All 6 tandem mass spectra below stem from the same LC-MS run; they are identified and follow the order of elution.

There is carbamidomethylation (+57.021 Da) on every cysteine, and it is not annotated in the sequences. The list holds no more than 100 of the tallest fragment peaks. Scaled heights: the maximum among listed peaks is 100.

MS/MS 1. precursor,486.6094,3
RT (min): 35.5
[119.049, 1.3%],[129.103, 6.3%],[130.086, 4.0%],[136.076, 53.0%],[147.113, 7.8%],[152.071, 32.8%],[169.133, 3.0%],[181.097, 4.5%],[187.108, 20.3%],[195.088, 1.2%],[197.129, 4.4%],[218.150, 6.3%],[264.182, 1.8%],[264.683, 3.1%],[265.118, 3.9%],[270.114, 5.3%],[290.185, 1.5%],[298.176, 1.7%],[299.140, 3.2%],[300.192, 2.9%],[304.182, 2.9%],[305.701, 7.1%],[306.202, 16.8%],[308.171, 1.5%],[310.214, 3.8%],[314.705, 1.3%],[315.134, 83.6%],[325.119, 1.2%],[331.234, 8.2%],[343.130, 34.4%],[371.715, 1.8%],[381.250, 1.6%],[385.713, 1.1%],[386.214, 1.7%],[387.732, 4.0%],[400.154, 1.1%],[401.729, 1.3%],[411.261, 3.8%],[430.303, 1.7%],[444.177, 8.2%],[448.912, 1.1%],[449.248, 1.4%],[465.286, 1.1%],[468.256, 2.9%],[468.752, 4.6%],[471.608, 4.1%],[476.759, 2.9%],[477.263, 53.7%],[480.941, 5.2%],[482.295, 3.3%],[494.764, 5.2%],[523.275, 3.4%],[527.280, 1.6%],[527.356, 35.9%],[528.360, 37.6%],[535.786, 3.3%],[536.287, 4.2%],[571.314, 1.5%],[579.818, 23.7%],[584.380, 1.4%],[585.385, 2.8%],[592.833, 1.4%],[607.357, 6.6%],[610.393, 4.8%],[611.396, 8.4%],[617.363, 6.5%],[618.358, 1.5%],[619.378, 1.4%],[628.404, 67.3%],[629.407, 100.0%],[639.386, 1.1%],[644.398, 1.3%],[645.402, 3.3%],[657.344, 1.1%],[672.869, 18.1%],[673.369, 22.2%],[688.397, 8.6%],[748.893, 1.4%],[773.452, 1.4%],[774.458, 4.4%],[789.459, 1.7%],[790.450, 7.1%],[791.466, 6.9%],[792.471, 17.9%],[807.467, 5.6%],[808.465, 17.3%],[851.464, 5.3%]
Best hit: (+42.01)-VFSKYYTPVLAK [high, 90%]
What each peak is:
147.113,y1+
218.150,y2+
331.234,y3+
430.303,y4+
527.356,y5+
264.182,y5++
628.404,y6+
314.705,y6++
791.466,y7+
129.103,y1-H2O+
130.086,y1-NH3+
610.393,y6-H2O+
305.701,y6-H2O++
773.452,y7-H2O+
298.176,internal TPV
310.214,internal PVL
381.250,internal PVLA
411.261,internal TPVL
136.076,imm. Y

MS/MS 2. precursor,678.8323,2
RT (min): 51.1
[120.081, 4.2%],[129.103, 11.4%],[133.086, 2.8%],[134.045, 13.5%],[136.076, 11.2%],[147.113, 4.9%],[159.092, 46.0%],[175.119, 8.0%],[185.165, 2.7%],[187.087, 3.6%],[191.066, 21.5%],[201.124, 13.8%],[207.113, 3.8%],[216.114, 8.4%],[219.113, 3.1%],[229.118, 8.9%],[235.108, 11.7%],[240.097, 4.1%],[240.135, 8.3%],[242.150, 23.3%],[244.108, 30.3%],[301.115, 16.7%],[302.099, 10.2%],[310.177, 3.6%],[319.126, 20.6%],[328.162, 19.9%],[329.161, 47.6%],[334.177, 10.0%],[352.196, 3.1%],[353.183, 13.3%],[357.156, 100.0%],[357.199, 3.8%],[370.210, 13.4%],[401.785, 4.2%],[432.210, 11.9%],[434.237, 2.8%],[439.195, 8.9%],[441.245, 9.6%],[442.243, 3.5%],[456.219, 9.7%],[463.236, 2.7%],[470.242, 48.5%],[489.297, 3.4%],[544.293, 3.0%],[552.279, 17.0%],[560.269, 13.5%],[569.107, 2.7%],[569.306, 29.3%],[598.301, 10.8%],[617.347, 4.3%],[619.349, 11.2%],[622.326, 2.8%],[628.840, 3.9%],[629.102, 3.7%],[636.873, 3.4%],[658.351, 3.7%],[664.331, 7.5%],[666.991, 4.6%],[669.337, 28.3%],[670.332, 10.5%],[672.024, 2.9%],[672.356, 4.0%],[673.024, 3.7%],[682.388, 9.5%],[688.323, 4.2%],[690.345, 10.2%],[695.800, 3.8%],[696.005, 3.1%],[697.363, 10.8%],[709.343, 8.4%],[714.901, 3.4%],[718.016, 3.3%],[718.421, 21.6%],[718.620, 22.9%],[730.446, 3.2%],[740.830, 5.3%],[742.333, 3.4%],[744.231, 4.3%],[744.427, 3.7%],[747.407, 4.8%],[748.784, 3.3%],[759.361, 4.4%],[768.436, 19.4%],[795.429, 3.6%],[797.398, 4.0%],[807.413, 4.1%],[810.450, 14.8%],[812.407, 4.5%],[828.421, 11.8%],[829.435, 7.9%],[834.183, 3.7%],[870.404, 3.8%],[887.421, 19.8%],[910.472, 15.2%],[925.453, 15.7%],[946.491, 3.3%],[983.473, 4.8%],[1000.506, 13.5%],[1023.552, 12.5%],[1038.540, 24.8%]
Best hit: (+42.01)-AGWIQAQQLQGD [very high, 99%]
What each peak is:
134.045,y1+
191.066,y2+
319.126,y3+
432.210,y4+
560.269,y5+
688.323,y6+
759.361,y7+
887.421,y8+
1000.506,y9+
357.156,b3+
470.242,b4+
598.301,b5+
669.337,b6+
797.398,b7+
925.453,b8+
1038.540,b9+
301.115,y3-H2O+
302.099,y3-NH3+
742.333,y7-NH3+
870.404,y8-NH3+
983.473,y9-NH3+
329.161,a3+
442.243,a4+
216.114,internal GW-CO
242.150,internal IQ
244.108,internal GW
328.162,internal QAQ
370.210,internal QQL
441.245,internal IQAQ
456.219,internal QAQQ
159.092,imm. W

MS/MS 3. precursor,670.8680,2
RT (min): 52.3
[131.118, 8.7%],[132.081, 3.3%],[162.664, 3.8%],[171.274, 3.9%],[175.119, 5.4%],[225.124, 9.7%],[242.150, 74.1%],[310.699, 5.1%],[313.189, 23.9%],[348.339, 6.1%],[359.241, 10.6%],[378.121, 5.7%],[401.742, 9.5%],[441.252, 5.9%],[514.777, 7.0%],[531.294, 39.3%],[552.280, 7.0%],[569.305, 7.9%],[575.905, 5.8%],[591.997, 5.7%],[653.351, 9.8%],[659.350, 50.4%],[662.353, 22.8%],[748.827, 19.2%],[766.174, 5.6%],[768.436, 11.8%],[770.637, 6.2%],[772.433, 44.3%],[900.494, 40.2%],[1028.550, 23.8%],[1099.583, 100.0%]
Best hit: IQAQQLQGDALR [very high, 99%]
What each peak is:
175.119,y1+
359.241,y3+
531.294,y5+
659.350,y6+
772.433,y7+
900.494,y8+
1028.550,y9+
514.777,y9++
1099.583,y10+
242.150,b2+
313.189,b3+
441.252,b4+
569.305,b5+
225.124,b2-NH3+
552.280,b5-NH3+
662.353,precursor-NH3++

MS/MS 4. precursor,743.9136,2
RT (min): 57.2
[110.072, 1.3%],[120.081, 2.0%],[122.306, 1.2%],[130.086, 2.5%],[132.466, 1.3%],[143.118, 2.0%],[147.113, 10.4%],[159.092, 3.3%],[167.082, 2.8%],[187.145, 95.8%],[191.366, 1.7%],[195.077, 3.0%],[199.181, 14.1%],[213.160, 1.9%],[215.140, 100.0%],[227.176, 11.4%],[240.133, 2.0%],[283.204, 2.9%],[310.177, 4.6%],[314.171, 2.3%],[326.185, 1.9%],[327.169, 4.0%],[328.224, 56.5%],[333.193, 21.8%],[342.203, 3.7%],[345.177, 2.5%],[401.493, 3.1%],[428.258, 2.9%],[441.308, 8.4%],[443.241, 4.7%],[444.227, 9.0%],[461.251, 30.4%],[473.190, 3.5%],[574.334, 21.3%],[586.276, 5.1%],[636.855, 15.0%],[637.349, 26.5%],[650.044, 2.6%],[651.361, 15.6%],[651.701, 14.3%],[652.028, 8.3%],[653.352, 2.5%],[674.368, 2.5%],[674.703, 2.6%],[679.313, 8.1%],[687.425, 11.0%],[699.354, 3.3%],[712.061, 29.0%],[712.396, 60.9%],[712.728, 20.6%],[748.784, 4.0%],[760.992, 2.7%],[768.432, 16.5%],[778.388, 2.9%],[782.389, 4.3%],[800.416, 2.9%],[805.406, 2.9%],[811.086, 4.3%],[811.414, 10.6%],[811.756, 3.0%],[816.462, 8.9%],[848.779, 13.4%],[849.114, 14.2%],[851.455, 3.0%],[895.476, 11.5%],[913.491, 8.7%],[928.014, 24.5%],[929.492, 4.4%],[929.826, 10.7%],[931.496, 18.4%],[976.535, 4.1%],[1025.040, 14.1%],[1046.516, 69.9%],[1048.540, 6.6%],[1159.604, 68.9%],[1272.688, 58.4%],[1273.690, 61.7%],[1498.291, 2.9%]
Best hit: TIILDDELIQWK [very high, 99%]
What each peak is:
147.113,y1+
333.193,y2+
461.251,y3+
574.334,y4+
687.425,y5+
816.462,y6+
931.496,y7+
1046.516,y8+
1159.604,y9+
1272.688,y10+
636.855,y10++
215.140,b2+
328.224,b3+
441.308,b4+
913.491,b8+
130.086,y1-NH3+
443.241,y3-H2O+
444.227,y3-NH3+
653.352,b6-H2O+
782.389,b7-H2O+
895.476,b8-H2O+
187.145,a2+
199.181,internal II-CO
227.176,internal II
342.203,internal ILD
473.190,internal LDDE
159.092,imm. W
1273.690,y10+ M+1

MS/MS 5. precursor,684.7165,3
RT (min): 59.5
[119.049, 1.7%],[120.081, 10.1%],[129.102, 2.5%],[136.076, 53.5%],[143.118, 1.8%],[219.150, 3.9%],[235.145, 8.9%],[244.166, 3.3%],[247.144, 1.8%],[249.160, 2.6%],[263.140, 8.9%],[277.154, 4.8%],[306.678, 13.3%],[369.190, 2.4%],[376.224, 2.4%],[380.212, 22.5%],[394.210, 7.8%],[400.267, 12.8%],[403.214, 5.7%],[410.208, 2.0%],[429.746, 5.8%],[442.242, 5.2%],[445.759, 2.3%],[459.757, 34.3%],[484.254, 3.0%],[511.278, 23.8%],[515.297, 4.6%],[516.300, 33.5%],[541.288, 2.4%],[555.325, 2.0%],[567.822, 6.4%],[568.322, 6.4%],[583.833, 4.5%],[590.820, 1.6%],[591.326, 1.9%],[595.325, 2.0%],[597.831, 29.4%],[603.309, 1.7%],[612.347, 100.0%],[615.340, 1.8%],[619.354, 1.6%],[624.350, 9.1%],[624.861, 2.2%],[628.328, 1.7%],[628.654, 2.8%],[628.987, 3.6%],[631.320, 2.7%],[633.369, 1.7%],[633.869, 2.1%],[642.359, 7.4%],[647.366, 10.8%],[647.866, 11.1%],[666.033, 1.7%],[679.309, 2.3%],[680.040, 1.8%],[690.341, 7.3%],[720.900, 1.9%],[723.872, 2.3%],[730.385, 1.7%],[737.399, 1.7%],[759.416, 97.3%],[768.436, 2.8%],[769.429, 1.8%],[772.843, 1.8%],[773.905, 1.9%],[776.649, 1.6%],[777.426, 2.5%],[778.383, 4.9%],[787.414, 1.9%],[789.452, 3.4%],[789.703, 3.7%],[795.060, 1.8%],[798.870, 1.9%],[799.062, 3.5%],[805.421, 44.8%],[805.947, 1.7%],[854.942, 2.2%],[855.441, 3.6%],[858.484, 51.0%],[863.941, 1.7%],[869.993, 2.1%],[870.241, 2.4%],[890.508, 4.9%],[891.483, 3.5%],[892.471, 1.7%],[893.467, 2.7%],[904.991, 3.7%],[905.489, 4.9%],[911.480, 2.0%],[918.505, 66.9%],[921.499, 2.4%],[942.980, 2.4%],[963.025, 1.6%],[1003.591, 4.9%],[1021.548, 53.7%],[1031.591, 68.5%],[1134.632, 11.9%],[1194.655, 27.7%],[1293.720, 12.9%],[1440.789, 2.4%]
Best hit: RLGDLSYLIYVFPDRPK [very high, 99%]
What each peak is:
244.166,y2+
400.267,y3+
515.297,y4+
612.347,y5+
306.678,y5++
759.416,y6+
380.212,y6++
858.484,y7+
429.746,y7++
1021.548,y8+
511.278,y8++
1134.632,y9+
567.822,y9++
805.947,y13++
442.242,b4+
555.325,b5+
642.359,b6+
805.421,b7+
403.214,b7++
918.505,b8+
459.757,b8++
1031.591,b9+
516.300,b9++
1194.655,b10+
597.831,b10++
1293.720,b11+
647.366,b11++
1440.789,b12+
720.900,b12++
769.429,b13++
904.991,b15++
129.102,y1-H2O+
595.325,y5-NH3+
787.414,b7-H2O+
394.210,b7-H2O++
777.426,a7+
890.508,a8+
1003.591,a9+
219.150,internal VF-CO
235.145,internal YV-CO
247.144,internal VF
249.160,internal YL-CO
263.140,internal YV
277.154,internal YL
369.190,internal PDR
376.224,internal IYV
410.208,internal YVF
120.081,imm. F
136.076,imm. Y
568.322,y9++ M+1
647.866,b11++ M+1
905.489,b15++ M+1

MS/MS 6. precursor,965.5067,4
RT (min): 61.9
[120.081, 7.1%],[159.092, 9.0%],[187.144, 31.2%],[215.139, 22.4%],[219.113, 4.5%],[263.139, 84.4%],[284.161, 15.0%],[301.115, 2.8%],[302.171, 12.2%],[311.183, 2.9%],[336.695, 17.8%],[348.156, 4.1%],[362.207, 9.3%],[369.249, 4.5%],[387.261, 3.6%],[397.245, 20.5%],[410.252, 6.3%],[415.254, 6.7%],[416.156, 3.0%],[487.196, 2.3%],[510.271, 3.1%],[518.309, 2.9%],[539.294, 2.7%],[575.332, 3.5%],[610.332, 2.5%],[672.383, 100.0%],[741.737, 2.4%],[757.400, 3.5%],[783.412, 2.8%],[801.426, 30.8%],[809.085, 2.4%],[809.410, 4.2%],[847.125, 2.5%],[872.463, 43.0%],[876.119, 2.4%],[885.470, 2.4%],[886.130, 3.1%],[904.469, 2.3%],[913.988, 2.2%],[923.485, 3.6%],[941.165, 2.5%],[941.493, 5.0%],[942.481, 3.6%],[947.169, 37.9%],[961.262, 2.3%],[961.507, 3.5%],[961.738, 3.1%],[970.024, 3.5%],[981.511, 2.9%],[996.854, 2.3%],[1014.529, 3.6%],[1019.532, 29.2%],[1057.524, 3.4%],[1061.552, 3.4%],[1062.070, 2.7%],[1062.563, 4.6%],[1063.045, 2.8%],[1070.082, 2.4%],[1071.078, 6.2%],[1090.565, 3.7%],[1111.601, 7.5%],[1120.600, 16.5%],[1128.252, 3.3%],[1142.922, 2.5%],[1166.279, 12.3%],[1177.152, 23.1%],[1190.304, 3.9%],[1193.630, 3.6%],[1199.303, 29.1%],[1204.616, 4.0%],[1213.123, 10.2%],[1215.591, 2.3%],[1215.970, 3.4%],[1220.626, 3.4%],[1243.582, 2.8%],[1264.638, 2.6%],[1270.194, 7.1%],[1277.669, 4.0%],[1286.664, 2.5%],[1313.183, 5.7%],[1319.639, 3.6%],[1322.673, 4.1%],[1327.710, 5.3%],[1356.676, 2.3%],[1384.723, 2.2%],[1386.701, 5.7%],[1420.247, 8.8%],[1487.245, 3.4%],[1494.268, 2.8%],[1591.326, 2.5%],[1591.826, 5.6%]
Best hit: TLSLPVVVIVHGSQDHNATATVLWDNAFAEPGRVPF isolated at M+1 [high, 90%]
What each peak is:
263.139,y2+
362.207,y3+
518.309,y4+
575.332,y5+
672.383,y6+
336.695,y6++
801.426,y7+
872.463,y8+
1019.532,y9+
510.271,y9++
1090.565,y10+
1204.616,y11+
1319.639,y12+
215.139,b2+
302.171,b3+
415.254,b4+
1071.078,b21++
1120.600,b22++
1177.152,b23++
1270.194,b24++
847.125,b24+++
1327.710,b25++
885.470,b25+++
1384.723,b26++
923.485,b26+++
1420.247,b27++
947.169,b27+++
1166.279,b33+++
1199.303,b34+++
783.412,y7-H2O+
284.161,b3-H2O+
397.245,b4-H2O+
1062.070,b21-H2O++
1062.563,b21-NH3++
1111.601,b22-H2O++
187.144,a2+
387.261,a4+
1286.664,precursor+++
219.113,internal AF
301.115,internal DNA
311.183,internal PGR
348.156,internal FAE
410.252,internal PGRV
416.156,internal WDN
487.196,internal WDNA
120.081,imm. F
159.092,imm. W

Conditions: Organism(s): Homo sapiens. The experiment used HCD for fragmentation.